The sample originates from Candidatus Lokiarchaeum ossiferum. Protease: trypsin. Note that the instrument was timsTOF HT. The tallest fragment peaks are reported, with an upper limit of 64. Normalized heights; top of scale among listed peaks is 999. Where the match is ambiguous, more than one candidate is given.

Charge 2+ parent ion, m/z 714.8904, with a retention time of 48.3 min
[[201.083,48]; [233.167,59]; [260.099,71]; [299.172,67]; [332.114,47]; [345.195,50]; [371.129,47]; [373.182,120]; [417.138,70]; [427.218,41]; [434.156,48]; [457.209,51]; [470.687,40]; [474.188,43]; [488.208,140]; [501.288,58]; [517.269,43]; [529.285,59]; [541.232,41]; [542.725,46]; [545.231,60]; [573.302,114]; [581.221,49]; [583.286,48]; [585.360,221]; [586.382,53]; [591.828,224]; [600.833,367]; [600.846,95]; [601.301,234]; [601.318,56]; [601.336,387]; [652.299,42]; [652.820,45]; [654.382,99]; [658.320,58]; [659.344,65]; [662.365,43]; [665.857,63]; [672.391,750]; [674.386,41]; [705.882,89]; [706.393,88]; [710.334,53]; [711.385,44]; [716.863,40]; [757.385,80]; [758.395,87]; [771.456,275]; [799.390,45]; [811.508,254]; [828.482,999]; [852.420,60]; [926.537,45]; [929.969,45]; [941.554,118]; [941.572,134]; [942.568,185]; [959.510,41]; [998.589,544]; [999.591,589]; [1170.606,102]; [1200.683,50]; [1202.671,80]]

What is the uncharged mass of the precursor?
Applying (m/z − 1.00728) × 2 yields 1427.766 Da.

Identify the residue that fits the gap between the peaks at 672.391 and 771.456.
gap=99.065; residue=valine (V); residue mass=99.068

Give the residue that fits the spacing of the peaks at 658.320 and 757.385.
The spacing comes out at 99.065. That corresponds to valine (V), residue mass 99.068.

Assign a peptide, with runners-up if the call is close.
  VEW(+15.99)GLGVSPELVK, probability 90%

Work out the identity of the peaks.
internal-SPEL 427.218
b4 488.208
a5 573.302
b5-18 583.286
y5 585.360
y11-18(2+) 591.828
y11(2+) 600.833
b5 601.301
y6-18 654.382
b6 658.320
y6 672.391
precursor-18(2+) 705.882
b7 757.385
y7 771.456
y8 828.482
y9 941.572
y10 998.589
y10 isotope 999.591